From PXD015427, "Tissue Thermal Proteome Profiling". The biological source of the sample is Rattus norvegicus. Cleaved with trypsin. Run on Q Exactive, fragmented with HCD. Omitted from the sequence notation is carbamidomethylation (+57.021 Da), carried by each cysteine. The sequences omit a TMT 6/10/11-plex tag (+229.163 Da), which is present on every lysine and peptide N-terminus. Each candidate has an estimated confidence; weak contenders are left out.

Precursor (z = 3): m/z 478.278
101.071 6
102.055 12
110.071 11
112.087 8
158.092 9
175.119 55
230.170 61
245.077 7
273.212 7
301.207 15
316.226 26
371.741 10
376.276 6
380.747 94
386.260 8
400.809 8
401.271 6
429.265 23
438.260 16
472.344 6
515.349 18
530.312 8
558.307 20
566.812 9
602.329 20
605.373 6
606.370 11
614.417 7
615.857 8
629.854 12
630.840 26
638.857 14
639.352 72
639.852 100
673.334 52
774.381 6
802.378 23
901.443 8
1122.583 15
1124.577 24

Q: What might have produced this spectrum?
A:
  AQEDEVKR, confident, 99%

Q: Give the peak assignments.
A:
ion	m/z
Imm-Q	101.071
Imm-E	102.055
Imm-R-NH3	112.087
y1-NH3+	158.092
y1+	175.119
intact tag	230.170
internal ED	245.077
a1+	273.212
b1+	301.207
y3++	316.226
y4-H2O++	371.741
y4++	380.747
a2+	401.271
b2+	429.265
y5++	438.260
y2-NH3+	515.349
a3+	530.312
b3+	558.307
y7++	566.812
y3-NH3+	614.417
b7++	629.854
b4+	673.334
a5+	774.381
b5+	802.378
b6+	901.443

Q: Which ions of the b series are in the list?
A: b1, b2, b3, b4, b5, b6 and b7.

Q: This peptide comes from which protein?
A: Sec1 family domain-containing protein 1 (Scfd1, Q62991), residues 345 to 352.